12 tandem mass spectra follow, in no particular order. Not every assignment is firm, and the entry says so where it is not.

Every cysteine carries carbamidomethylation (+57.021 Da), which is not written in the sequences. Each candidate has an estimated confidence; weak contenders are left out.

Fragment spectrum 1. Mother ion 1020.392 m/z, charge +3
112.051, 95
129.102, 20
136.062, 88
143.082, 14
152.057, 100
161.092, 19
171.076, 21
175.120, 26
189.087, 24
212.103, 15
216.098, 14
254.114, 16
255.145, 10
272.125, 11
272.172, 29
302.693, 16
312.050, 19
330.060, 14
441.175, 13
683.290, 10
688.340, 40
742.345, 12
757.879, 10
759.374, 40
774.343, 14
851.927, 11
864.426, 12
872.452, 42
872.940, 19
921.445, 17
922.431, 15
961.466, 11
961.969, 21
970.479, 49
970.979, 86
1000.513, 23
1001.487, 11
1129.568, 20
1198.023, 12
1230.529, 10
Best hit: TSTNPNNDQLDDLS(+79.97)T(+79.97)DSSEEM(+15.99)GAERR selected as M+1 (confidence 10%) or TSTNPNNDQLDDLS(+79.97)TDS(+79.97)SEEM(+15.99)GAERR selected as M+1 (confidence 10%) or TSTNPNNDQLDDLS(+79.97)TDSS(+79.97)EEM(+15.99)GAERR selected as M+1 (confidence 5%) or TST(+79.97)NPNNDQLDDLST(+79.97)DSSEEM(+15.99)GAERR selected as M+1 (confidence 5%)
Observed mass: 3058.154 Da (M+1 peak)
Identified fragments, assuming the first:
112.051, 95 <unassigned>
129.102, 20 <unassigned>
136.062, 88 <unassigned>
143.082, 14 <unassigned>
152.057, 100 <unassigned>
161.092, 19 <a2>
171.076, 21 <b2-H2O>
175.120, 26 <y1>
189.087, 24 <b2>
212.103, 15 <unassigned>
216.098, 14 <unassigned>
254.114, 16 <unassigned>
255.145, 10 <unassigned>
272.125, 11 <b3-H2O>
272.172, 29 <unassigned>
302.693, 16 <unassigned>
312.050, 19 <unassigned>
330.060, 14 <unassigned>
441.175, 13 <unassigned>
683.290, 10 <y12-H3PO4++>
688.340, 40 <unassigned>
742.345, 12 <unassigned>
757.879, 10 <unassigned>
759.374, 40 <unassigned>
774.343, 14 <unassigned>
851.927, 11 <unassigned>
864.426, 12 <unassigned>
872.452, 42 <unassigned>
872.940, 19 <unassigned>
921.445, 17 <unassigned>
922.431, 15 <unassigned>
961.466, 11 <unassigned>
961.969, 21 <unassigned>
970.479, 49 <unassigned>
970.979, 86 <unassigned>
1000.513, 23 <unassigned>
1001.487, 11 <unassigned>
1129.568, 20 <unassigned>
1198.023, 12 <unassigned>
1230.529, 10 <unassigned>

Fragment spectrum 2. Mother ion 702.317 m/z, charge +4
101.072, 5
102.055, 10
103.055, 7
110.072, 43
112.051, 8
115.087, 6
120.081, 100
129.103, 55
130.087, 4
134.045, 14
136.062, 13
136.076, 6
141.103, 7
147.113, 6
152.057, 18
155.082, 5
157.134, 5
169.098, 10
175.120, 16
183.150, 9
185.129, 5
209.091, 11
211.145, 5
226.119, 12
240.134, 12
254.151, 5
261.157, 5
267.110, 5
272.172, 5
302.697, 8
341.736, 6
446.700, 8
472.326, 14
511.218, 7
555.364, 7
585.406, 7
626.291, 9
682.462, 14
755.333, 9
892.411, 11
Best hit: REPGADEHEPSM(+15.99)VAGHEHTS(+79.97)PLVAR selected as M+1 (confidence 45%) or REPGADEHEPS(+79.97)M(+15.99)VAGHEHTSPLVAR selected as M+1 (confidence 5%) or REPGADEHEPSM(+15.99)VAGHEHT(+79.97)SPLVAR selected as M+1 (confidence 5%)
Observed mass: 2805.239 Da (M+1 peak)
Identified fragments, assuming the first:
101.072, 5 <unassigned>
102.055, 10 <imm. E>
103.055, 7 <unassigned>
110.072, 43 <imm. H>
112.051, 8 <unassigned>
115.087, 6 <unassigned>
120.081, 100 <unassigned>
129.103, 55 <unassigned>
130.087, 4 <unassigned>
134.045, 14 <unassigned>
136.062, 13 <unassigned>
136.076, 6 <unassigned>
141.103, 7 <unassigned>
147.113, 6 <unassigned>
152.057, 18 <unassigned>
155.082, 5 <unassigned>
157.134, 5 <unassigned>
169.098, 10 <unassigned>
175.120, 16 <y1>
183.150, 9 <unassigned>
185.129, 5 <unassigned>
209.091, 11 <unassigned>
211.145, 5 <unassigned>
226.119, 12 <unassigned>
240.134, 12 <unassigned>
254.151, 5 <unassigned>
261.157, 5 <unassigned>
267.110, 5 <unassigned>
272.172, 5 <unassigned>
302.697, 8 <unassigned>
341.736, 6 <unassigned>
446.700, 8 <b8++>
472.326, 14 <unassigned>
511.218, 7 <b9++>
555.364, 7 <y5>
585.406, 7 <unassigned>
626.291, 9 <b6>
682.462, 14 <unassigned>
755.333, 9 <b7>
892.411, 11 <unassigned>

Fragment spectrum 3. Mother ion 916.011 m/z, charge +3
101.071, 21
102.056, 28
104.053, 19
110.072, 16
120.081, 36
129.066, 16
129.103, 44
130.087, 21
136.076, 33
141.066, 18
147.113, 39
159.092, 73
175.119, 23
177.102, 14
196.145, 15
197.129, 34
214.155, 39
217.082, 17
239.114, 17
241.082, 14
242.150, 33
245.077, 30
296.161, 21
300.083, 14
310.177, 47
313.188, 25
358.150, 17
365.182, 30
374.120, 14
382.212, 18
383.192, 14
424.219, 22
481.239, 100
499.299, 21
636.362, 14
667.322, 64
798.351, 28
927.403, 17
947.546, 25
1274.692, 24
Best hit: QLASVGFDDDS(+79.97)DDEDEEMWGNYK selected as M+1 (confidence 80%) or QLAS(+79.97)VGFDDDSDDEDEEMWGNYK selected as M+1 (confidence 10%)
Observed mass: 2745.011 Da (M+1 peak)
Identified fragments, assuming the first:
101.071, 21 <a1>
102.056, 28 <imm. E>
104.053, 19 <imm. M>
110.072, 16 <unassigned>
120.081, 36 <imm. F>
129.066, 16 <unassigned>
129.103, 44 <y1-H2O>
130.087, 21 <y1-NH3>
136.076, 33 <imm. Y>
141.066, 18 <unassigned>
147.113, 39 <y1>
159.092, 73 <imm. W>
175.119, 23 <unassigned>
177.102, 14 <unassigned>
196.145, 15 <unassigned>
197.129, 34 <unassigned>
214.155, 39 <a2>
217.082, 17 <int(DE-CO)>
239.114, 17 <unassigned>
241.082, 14 <unassigned>
242.150, 33 <b2>
245.077, 30 <int(DE)>
296.161, 21 <b3-NH3>
300.083, 14 <unassigned>
310.177, 47 <y2>
313.188, 25 <b3>
358.150, 17 <int(WGN)>
365.182, 30 <unassigned>
374.120, 14 <int(EDE)>
382.212, 18 <b4-H2O>
383.192, 14 <b4-NH3>
424.219, 22 <y3>
481.239, 100 <y4>
499.299, 21 <unassigned>
636.362, 14 <unassigned>
667.322, 64 <y5>
798.351, 28 <y6>
927.403, 17 <y7>
947.546, 25 <unassigned>
1274.692, 24 <unassigned>

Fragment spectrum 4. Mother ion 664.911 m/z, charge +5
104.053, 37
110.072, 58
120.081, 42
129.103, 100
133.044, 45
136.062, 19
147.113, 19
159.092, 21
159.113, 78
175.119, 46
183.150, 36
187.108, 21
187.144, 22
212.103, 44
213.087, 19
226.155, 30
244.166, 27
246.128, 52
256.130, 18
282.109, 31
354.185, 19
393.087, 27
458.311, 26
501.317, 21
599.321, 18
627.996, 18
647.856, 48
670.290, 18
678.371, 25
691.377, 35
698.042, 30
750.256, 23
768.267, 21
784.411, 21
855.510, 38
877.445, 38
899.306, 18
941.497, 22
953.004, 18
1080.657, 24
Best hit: RNT(+79.97)GDSGMCIDPNVNLDHYPKPTGVPTRK selected as M+1 (confidence 50%) or RNTGDS(+79.97)GMCIDPNVNLDHYPKPTGVPTRK selected as M+1 (confidence 15%) or RNT(+79.97)GDSGMCIDPN(+0.98)VNLDHYPKPTGVPTRK (confidence 15%) or RNT(+79.97)GDSGMCIDPNVN(+0.98)LDHYPKPTGVPTRK (confidence 10%)
Observed mass: 3319.519 Da (M+1 peak)
Identified fragments, assuming the first:
104.053, 37 <imm. M>
110.072, 58 <imm. H>
120.081, 42 <unassigned>
129.103, 100 <y1-H2O>
133.044, 45 <imm. C(cam)>
136.062, 19 <unassigned>
147.113, 19 <y1>
159.092, 21 <unassigned>
159.113, 78 <unassigned>
175.119, 46 <unassigned>
183.150, 36 <unassigned>
187.108, 21 <unassigned>
187.144, 22 <unassigned>
212.103, 44 <unassigned>
213.087, 19 <unassigned>
226.155, 30 <unassigned>
244.166, 27 <unassigned>
246.128, 52 <unassigned>
256.130, 18 <int(PTG)>
282.109, 31 <unassigned>
354.185, 19 <b3-H3PO4>
393.087, 27 <unassigned>
458.311, 26 <unassigned>
501.317, 21 <y4>
599.321, 18 <unassigned>
627.996, 18 <unassigned>
647.856, 48 <unassigned>
670.290, 18 <b7-H3PO4>
678.371, 25 <y18+++>
691.377, 35 <unassigned>
698.042, 30 <unassigned>
750.256, 23 <b7-H2O>
768.267, 21 <b7>
784.411, 21 <unassigned>
855.510, 38 <y8>
877.445, 38 <unassigned>
899.306, 18 <b8>
941.497, 22 <unassigned>
953.004, 18 <unassigned>
1080.657, 24 <y10>

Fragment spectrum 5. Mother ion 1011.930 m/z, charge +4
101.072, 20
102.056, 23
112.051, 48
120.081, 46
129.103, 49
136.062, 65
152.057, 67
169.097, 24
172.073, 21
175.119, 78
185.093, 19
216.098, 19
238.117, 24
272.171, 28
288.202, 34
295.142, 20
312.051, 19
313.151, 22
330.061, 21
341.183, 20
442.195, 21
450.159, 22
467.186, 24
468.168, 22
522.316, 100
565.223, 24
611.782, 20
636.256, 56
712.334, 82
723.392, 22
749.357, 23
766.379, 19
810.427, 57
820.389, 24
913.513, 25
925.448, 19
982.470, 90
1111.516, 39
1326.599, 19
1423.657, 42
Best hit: QGTES(+79.97)PALATSST(+79.97)PDKPAS(+79.97)LAAGNEPSQEGDSSNPHIR (confidence 15%) or QGTES(+79.97)PALATSS(+79.97)T(+79.97)PDKPASLAAGNEPSQEGDSSNPHIR (confidence 10%) or QGTES(+79.97)PALATS(+79.97)ST(+79.97)PDKPASLAAGNEPSQEGDSSNPHIR (confidence 10%) or QGTES(+79.97)PALATSS(+79.97)TPDKPAS(+79.97)LAAGNEPSQEGDSSNPHIR (confidence 5%)
Observed mass: 4043.691 Da
Identified fragments, assuming the first:
101.072, 20 <a1>
102.056, 23 <imm. E>
112.051, 48 <unassigned>
120.081, 46 <unassigned>
129.103, 49 <unassigned>
136.062, 65 <unassigned>
152.057, 67 <unassigned>
169.097, 24 <int(PA)>
172.073, 21 <int(GN)>
175.119, 78 <y1>
185.093, 19 <int(PS)>
216.098, 19 <int(SQ)>
238.117, 24 <unassigned>
272.171, 28 <unassigned>
288.202, 34 <y2>
295.142, 20 <int(PSQ-H2O)>
312.051, 19 <unassigned>
313.151, 22 <int(PSQ)>
330.061, 21 <unassigned>
341.183, 20 <int(PDK)>
442.195, 21 <int(EPSQ)>
450.159, 22 <unassigned>
467.186, 24 <unassigned>
468.168, 22 <unassigned>
522.316, 100 <y4>
565.223, 24 <unassigned>
611.782, 20 <y11-NH3++>
636.256, 56 <unassigned>
712.334, 82 <y13++>
723.392, 22 <y6>
749.357, 23 <unassigned>
766.379, 19 <b8-H3PO4>
810.427, 57 <y7>
820.389, 24 <unassigned>
913.513, 25 <unassigned>
925.448, 19 <y8>
982.470, 90 <y9>
1111.516, 39 <y10>
1326.599, 19 <y12>
1423.657, 42 <y13>

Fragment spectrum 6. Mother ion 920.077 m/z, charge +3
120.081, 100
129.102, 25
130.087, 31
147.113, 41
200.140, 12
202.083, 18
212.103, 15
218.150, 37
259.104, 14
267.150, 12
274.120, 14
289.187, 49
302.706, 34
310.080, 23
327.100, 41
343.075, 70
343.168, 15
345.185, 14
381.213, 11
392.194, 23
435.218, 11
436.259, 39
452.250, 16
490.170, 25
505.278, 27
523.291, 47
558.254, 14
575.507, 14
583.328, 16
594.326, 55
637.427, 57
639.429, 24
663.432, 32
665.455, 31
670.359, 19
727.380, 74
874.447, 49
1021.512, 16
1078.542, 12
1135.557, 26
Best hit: AAS(+79.97)PTLAGSNLDEGGSNGGFFGSFFAAK selected as M+1 (confidence 98%)
PTMs: phosphorylation on S3
Monoisotopic mass: 2756.2119 Da
Cleavages seen: 12 of 27
Observed mass: 2757.209 Da (M+1 peak)
Identified fragments:
120.081, 100 <imm. F>
129.102, 25 <y1-H2O>
130.087, 31 <y1-NH3>
147.113, 41 <y1>
200.140, 12 <y2-H2O>
202.083, 18 <int(SN)>
212.103, 15 <b3-H3PO4>
218.150, 37 <y2>
259.104, 14 <int(GSN)>
267.150, 12 <unassigned>
274.120, 14 <unassigned>
289.187, 49 <y3>
302.706, 34 <unassigned>
310.080, 23 <b3>
327.100, 41 <unassigned>
343.075, 70 <unassigned>
343.168, 15 <unassigned>
345.185, 14 <unassigned>
381.213, 11 <unassigned>
392.194, 23 <unassigned>
435.218, 11 <unassigned>
436.259, 39 <y4>
452.250, 16 <unassigned>
490.170, 25 <b5-H2O>
505.278, 27 <unassigned>
523.291, 47 <b6-H3PO4>
558.254, 14 <unassigned>
575.507, 14 <unassigned>
583.328, 16 <y5>
594.326, 55 <b7-H3PO4>
637.427, 57 <unassigned>
639.429, 24 <unassigned>
663.432, 32 <unassigned>
665.455, 31 <unassigned>
670.359, 19 <y6>
727.380, 74 <y7>
874.447, 49 <y8>
1021.512, 16 <y9>
1078.542, 12 <y10>
1135.557, 26 <y11>

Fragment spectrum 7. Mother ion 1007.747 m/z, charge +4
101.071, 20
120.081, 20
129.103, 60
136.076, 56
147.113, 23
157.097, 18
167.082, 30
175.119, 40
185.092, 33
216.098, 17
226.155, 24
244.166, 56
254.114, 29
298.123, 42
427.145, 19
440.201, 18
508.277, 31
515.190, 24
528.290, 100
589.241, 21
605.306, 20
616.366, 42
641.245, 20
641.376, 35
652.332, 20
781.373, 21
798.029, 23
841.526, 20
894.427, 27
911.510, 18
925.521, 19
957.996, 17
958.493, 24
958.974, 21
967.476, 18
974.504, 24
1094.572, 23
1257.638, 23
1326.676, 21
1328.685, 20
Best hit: KPLAQQQETSQSPSSVAGGVPLS(+79.97)GTSSRTAS(+79.97)PKPGTTIK selected as M+2 (confidence 10%) or KPLAQQQETSQSPSSVAGGVPLSGTS(+79.97)SRTAS(+79.97)PKPGTTIK selected as M+2 (confidence 10%) or KPLAQQQETSQSPSSVAGGVPLSGTSS(+79.97)RTAS(+79.97)PKPGTTIK selected as M+2 (confidence 10%) or KPLAQQQETSQSPSSVAGGVPLSGTSSRT(+79.97)AS(+79.97)PKPGTTIK selected as M+2 (confidence 5%)
Observed mass: 4026.959 Da (M+2 peak)
Identified fragments, assuming the first:
101.071, 20 <imm. Q>
120.081, 20 <unassigned>
129.103, 60 <y1-H2O>
136.076, 56 <unassigned>
147.113, 23 <y1>
157.097, 18 <unassigned>
167.082, 30 <unassigned>
175.119, 40 <unassigned>
185.092, 33 <unassigned>
216.098, 17 <unassigned>
226.155, 24 <b2>
244.166, 56 <unassigned>
254.114, 29 <unassigned>
298.123, 42 <unassigned>
427.145, 19 <unassigned>
440.201, 18 <unassigned>
508.277, 31 <unassigned>
515.190, 24 <unassigned>
528.290, 100 <unassigned>
589.241, 21 <unassigned>
605.306, 20 <unassigned>
616.366, 42 <y6>
641.245, 20 <unassigned>
641.376, 35 <unassigned>
652.332, 20 <unassigned>
781.373, 21 <unassigned>
798.029, 23 <unassigned>
841.526, 20 <y8>
894.427, 27 <unassigned>
911.510, 18 <unassigned>
925.521, 19 <unassigned>
957.996, 17 <unassigned>
958.493, 24 <unassigned>
958.974, 21 <unassigned>
967.476, 18 <unassigned>
974.504, 24 <y19-H3PO4++>
1094.572, 23 <unassigned>
1257.638, 23 <unassigned>
1326.676, 21 <b12>
1328.685, 20 <unassigned>

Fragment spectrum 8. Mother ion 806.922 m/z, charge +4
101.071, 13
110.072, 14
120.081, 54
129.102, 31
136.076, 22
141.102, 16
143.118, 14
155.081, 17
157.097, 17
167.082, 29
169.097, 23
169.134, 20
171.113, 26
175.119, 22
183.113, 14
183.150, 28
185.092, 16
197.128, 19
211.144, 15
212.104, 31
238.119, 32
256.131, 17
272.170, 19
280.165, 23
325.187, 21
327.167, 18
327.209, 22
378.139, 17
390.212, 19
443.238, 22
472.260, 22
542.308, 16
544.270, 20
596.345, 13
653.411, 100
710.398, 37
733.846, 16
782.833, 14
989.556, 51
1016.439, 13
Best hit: VATPNISALPLS(+79.97)PGSPGIVTAIPLS(+79.97)PAVGNPR selected as M+1 (confidence 35%) or VATPNISALPLSPGS(+79.97)PGIVTAIPLS(+79.97)PAVGNPR selected as M+1 (confidence 25%) or VAT(+79.97)PNISALPLSPGSPGIVTAIPLS(+79.97)PAVGNPR selected as M+1 (confidence 10%) or VATPNIS(+79.97)ALPLSPGSPGIVTAIPLS(+79.97)PAVGNPR selected as M+1 (confidence 10%)
Observed mass: 3223.659 Da (M+1 peak)
Identified fragments, assuming the first:
101.071, 13 <unassigned>
110.072, 14 <unassigned>
120.081, 54 <unassigned>
129.102, 31 <unassigned>
136.076, 22 <unassigned>
141.102, 16 <unassigned>
143.118, 14 <a2>
155.081, 17 <unassigned>
157.097, 17 <unassigned>
167.082, 29 <unassigned>
169.097, 23 <unassigned>
169.134, 20 <unassigned>
171.113, 26 <b2>
175.119, 22 <y1>
183.113, 14 <unassigned>
183.150, 28 <unassigned>
185.092, 16 <unassigned>
197.128, 19 <unassigned>
211.144, 15 <unassigned>
212.104, 31 <unassigned>
238.119, 32 <unassigned>
256.131, 17 <unassigned>
272.170, 19 <y2>
280.165, 23 <unassigned>
325.187, 21 <int(PNI)>
327.167, 18 <unassigned>
327.209, 22 <unassigned>
378.139, 17 <unassigned>
390.212, 19 <y8-H3PO4++>
443.238, 22 <y4>
472.260, 22 <unassigned>
542.308, 16 <y5>
544.270, 20 <y10++>
596.345, 13 <b6>
653.411, 100 <unassigned>
710.398, 37 <y7>
733.846, 16 <unassigned>
782.833, 14 <unassigned>
989.556, 51 <y10-H3PO4>
1016.439, 13 <unassigned>

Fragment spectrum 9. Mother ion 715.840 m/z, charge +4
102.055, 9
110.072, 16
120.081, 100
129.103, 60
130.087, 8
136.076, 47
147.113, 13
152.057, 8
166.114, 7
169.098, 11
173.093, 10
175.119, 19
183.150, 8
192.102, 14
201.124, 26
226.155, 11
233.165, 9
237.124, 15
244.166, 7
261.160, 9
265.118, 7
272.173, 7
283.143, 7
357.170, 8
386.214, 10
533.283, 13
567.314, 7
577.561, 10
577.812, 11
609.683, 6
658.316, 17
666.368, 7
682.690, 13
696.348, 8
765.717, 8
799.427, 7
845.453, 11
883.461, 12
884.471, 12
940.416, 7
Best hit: unknown
Observed mass: 2859.331 Da

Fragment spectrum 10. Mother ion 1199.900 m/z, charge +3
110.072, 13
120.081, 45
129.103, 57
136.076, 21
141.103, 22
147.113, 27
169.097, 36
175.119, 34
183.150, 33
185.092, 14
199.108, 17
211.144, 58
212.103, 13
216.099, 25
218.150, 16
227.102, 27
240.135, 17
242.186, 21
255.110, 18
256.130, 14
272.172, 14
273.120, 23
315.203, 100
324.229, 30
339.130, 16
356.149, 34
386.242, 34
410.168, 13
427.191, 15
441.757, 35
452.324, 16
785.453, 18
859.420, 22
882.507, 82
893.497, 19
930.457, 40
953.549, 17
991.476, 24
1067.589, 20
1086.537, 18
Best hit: TNGTATT(+79.97)LPLLKPLVEYGSDDEDGVAGDEATAPAK selected as M+1 (confidence 40%) or TNGTAT(+79.97)TLPLLKPLVEYGSDDEDGVAGDEATAPAK selected as M+1 (confidence 20%) or TNGTATTLPLLKPLVEYGS(+79.97)DDEDGVAGDEATAPAK selected as M+1 (confidence 15%) or TNGT(+79.97)ATTLPLLKPLVEYGSDDEDGVAGDEATAPAK selected as M+1 (confidence 10%)
Observed mass: 3596.678 Da (M+1 peak)
Identified fragments, assuming the first:
110.072, 13 <unassigned>
120.081, 45 <unassigned>
129.103, 57 <y1-H2O>
136.076, 21 <imm. Y>
141.103, 22 <unassigned>
147.113, 27 <y1>
169.097, 36 <unassigned>
175.119, 34 <unassigned>
183.150, 33 <unassigned>
185.092, 14 <unassigned>
199.108, 17 <unassigned>
211.144, 58 <unassigned>
212.103, 13 <unassigned>
216.099, 25 <b2>
218.150, 16 <y2>
227.102, 27 <unassigned>
240.135, 17 <int(APA)>
242.186, 21 <unassigned>
255.110, 18 <b3-H2O>
256.130, 14 <unassigned>
272.172, 14 <unassigned>
273.120, 23 <b3>
315.203, 100 <y3>
324.229, 30 <int(LPL)>
339.130, 16 <unassigned>
356.149, 34 <unassigned>
386.242, 34 <y4>
410.168, 13 <unassigned>
427.191, 15 <b5-H2O>
441.757, 35 <unassigned>
452.324, 16 <int(PLLK)>
785.453, 18 <unassigned>
859.420, 22 <y9>
882.507, 82 <unassigned>
893.497, 19 <unassigned>
930.457, 40 <y10>
953.549, 17 <unassigned>
991.476, 24 <unassigned>
1067.589, 20 <unassigned>
1086.537, 18 <y12>

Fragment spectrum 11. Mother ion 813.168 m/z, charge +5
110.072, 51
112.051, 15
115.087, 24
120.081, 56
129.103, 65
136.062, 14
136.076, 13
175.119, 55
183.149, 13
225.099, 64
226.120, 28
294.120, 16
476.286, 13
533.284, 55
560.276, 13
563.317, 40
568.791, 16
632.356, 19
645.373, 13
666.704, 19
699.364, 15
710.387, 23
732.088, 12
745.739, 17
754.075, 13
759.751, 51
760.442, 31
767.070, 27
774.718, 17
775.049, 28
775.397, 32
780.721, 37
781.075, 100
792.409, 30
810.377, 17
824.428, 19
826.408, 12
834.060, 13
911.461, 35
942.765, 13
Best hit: S(+79.97)PLAERGDEGHDDAEIDRLTHNAAGSEPQSNFSTLSR selected as M+2 (confidence 35%) or SPLAERGDEGHDDAEIDRLTHNAAGS(+79.97)EPQSNFSTLSR selected as M+2 (confidence 15%) or SPLAERGDEGHDDAEIDRLT(+79.97)HNAAGSEPQSNFSTLSR selected as M+2 (confidence 10%)
Observed mass: 4060.804 Da (M+2 peak)
Identified fragments, assuming the first:
110.072, 51 <imm. H>
112.051, 15 <unassigned>
115.087, 24 <unassigned>
120.081, 56 <imm. F>
129.103, 65 <unassigned>
136.062, 14 <unassigned>
136.076, 13 <unassigned>
175.119, 55 <y1>
183.149, 13 <unassigned>
225.099, 64 <unassigned>
226.120, 28 <unassigned>
294.120, 16 <unassigned>
476.286, 13 <y4>
533.284, 55 <unassigned>
560.276, 13 <y10-NH3++>
563.317, 40 <y5>
568.791, 16 <y10++>
632.356, 19 <unassigned>
645.373, 13 <unassigned>
666.704, 19 <unassigned>
699.364, 15 <unassigned>
710.387, 23 <y6>
732.088, 12 <unassigned>
745.739, 17 <unassigned>
754.075, 13 <unassigned>
759.751, 51 <unassigned>
760.442, 31 <unassigned>
767.070, 27 <unassigned>
774.718, 17 <unassigned>
775.049, 28 <unassigned>
775.397, 32 <unassigned>
780.721, 37 <unassigned>
781.075, 100 <unassigned>
792.409, 30 <unassigned>
810.377, 17 <unassigned>
824.428, 19 <y7>
826.408, 12 <unassigned>
834.060, 13 <unassigned>
911.461, 35 <y8>
942.765, 13 <unassigned>

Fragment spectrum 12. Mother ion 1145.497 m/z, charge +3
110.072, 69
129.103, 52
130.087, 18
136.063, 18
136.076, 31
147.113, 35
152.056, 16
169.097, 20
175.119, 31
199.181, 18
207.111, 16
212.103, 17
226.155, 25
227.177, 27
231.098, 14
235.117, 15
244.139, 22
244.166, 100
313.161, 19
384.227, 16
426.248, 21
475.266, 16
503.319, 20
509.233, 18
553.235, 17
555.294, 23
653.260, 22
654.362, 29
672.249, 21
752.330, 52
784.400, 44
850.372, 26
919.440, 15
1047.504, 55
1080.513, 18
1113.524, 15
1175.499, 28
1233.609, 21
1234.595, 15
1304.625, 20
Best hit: TEPHS(+79.97)GNVS(+79.97)EAGDLASTTDVASVGAADDDKEVK selected as M+2 (confidence 40%) or TEPHS(+79.97)GNVSEAGDLAS(+79.97)TTDVASVGAADDDKEVK selected as M+2 (confidence 10%) or TEPHS(+79.97)GNVSEAGDLASTT(+79.97)DVASVGAADDDKEVK selected as M+2 (confidence 5%) or T(+79.97)EPHSGNVS(+79.97)EAGDLASTTDVASVGAADDDKEVK selected as M+2 (confidence 5%)
Observed mass: 3433.469 Da (M+2 peak)
Identified fragments, assuming the first:
110.072, 69 <imm. H>
129.103, 52 <y1-H2O>
130.087, 18 <y1-NH3>
136.063, 18 <unassigned>
136.076, 31 <unassigned>
147.113, 35 <y1>
152.056, 16 <unassigned>
169.097, 20 <unassigned>
175.119, 31 <unassigned>
199.181, 18 <unassigned>
207.111, 16 <unassigned>
212.103, 17 <unassigned>
226.155, 25 <unassigned>
227.177, 27 <unassigned>
231.098, 14 <b2>
235.117, 15 <unassigned>
244.139, 22 <unassigned>
244.166, 100 <unassigned>
313.161, 19 <unassigned>
384.227, 16 <unassigned>
426.248, 21 <unassigned>
475.266, 16 <unassigned>
503.319, 20 <y4>
509.233, 18 <unassigned>
553.235, 17 <unassigned>
555.294, 23 <unassigned>
653.260, 22 <unassigned>
654.362, 29 <unassigned>
672.249, 21 <b13-H3PO4++>
752.330, 52 <unassigned>
784.400, 44 <unassigned>
850.372, 26 <unassigned>
919.440, 15 <y8>
1047.504, 55 <y10>
1080.513, 18 <unassigned>
1113.524, 15 <unassigned>
1175.499, 28 <unassigned>
1233.609, 21 <y12>
1234.595, 15 <unassigned>
1304.625, 20 <y13>

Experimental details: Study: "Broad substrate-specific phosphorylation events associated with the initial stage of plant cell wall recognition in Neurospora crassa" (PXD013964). The sample was prepared from Neurospora crassa. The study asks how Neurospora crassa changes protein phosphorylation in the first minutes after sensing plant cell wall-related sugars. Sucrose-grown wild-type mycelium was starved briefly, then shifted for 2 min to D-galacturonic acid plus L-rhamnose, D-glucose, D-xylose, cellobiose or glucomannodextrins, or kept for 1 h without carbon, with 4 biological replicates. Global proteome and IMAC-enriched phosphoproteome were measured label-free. Mycelia lysed, reduced, alkylated, trypsin digested, C18 desalted; 200 µg peptides enriched for phosphopeptides by Fe3+-NTA IMAC; label-free LC-MS/MS on Q Exactive (HF) for global and phospho-proteome. Digestion was done with trypsin.